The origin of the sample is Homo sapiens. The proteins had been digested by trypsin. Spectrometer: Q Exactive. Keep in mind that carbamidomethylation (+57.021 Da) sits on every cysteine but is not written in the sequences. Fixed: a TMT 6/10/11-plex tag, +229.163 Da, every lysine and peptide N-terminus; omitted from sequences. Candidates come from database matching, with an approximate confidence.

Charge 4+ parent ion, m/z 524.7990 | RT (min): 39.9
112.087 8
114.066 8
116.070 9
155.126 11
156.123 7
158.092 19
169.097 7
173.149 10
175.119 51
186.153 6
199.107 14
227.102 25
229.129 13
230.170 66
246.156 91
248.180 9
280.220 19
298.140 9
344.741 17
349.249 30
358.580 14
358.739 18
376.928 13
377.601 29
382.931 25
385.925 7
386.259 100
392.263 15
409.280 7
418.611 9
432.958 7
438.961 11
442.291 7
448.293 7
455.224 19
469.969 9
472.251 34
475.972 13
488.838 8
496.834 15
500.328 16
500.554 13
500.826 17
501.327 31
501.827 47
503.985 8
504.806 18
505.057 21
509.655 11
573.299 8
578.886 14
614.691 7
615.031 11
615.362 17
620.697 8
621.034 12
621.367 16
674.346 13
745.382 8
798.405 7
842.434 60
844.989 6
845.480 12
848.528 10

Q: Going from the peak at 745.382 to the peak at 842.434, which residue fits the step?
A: The match is proline (P): gap 97.052, residue mass 97.053.

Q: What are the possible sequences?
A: KEKT[Phospho]PATTPEAR 99%

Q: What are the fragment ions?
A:
112.087,imm(R-NH3)
158.092,y1-NH3
175.119,y1
229.129,y2-NH3
230.170,tag ion
246.156,y2
298.140,internal PEA
358.580,b3+++
358.739,b2++
455.224,y4-NH3
472.251,y4
573.299,y5
578.886,b4-H3PO4++
674.346,y6
745.382,y7
842.434,y8

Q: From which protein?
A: THO complex subunit 2 (THOC2, Q8NI27), residues 1282 to 1293.

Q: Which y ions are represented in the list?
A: y1, y2, y4, y5, y6, y7 and y8.